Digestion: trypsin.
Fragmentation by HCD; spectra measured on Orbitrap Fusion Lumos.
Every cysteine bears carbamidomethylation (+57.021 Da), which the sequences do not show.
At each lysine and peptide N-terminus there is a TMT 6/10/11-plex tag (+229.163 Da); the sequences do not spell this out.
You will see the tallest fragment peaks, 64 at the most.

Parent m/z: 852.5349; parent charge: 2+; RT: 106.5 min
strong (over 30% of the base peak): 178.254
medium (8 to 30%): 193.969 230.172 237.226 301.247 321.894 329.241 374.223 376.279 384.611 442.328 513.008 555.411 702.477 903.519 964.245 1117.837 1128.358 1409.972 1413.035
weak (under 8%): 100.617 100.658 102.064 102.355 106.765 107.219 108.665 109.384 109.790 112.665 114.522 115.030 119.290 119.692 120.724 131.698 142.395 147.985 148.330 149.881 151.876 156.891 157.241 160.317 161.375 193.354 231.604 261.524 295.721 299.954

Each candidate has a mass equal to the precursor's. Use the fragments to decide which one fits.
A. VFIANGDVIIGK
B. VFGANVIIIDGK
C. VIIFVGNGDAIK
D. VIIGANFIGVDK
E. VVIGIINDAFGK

VIIFVGNGDAIK, listed as C.

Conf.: 99%
Explained peaks:
intact tag: 230.172
a1+: 301.247
b1+: 329.241
y1+: 376.279
b2+: 442.328
b3+: 555.411
b4+: 702.477
y7+: 903.519